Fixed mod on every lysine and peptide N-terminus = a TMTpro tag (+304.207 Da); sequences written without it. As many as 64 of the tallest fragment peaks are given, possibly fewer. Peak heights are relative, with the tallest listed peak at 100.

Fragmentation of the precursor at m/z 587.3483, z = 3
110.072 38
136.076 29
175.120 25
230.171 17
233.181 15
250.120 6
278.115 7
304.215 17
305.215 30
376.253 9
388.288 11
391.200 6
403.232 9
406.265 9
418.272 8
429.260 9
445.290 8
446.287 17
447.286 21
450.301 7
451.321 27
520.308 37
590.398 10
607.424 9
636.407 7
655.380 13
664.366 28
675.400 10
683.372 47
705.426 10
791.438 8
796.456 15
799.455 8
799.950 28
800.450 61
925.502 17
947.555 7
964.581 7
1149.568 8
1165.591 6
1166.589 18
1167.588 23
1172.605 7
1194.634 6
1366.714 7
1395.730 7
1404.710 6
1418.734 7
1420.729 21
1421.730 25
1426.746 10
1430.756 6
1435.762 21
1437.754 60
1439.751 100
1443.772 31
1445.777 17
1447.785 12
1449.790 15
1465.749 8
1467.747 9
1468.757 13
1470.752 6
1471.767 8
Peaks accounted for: 136.076 (Imm-Y); 304.215 (y2^2+); 305.215 (whole tag); 391.200 (int. NYL); 406.265 (b1); 418.272 (y4^2+); 451.321 (y1); 520.308 (b2); 590.398 (y2-NH3); 607.424 (y2); 655.380 (a3); 683.372 (b3); 705.426 (y3-NH3); 796.456 (b4); 925.502 (b5); 947.555 (y5-NH3); 964.581 (y5)
ID: TNYLELDRK
Conf.: almost certain
Lower-ranked matches: nothing close
Elemental formula: C66[13C]14H132N16[15N]4O23
Calculated monoisotopic mass: 1759.0125 Da
Error: +6.0 ppm
Share of listed intensity explained: 27%
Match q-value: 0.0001
Protein: Syntaxin-binding protein 3 (Stxbp3, Q60770)
Location: 519-527
Protein's organism: Mus musculus
Neutral mass: 1759.023 Da

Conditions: The origin of the sample is Mus musculus. Recorded for this sample: run type: fraction series; material: liver; fraction: 48. Protein cleavage by trypsin. Fragment spectra were generated by HCD and measured on Orbitrap Exploris 480.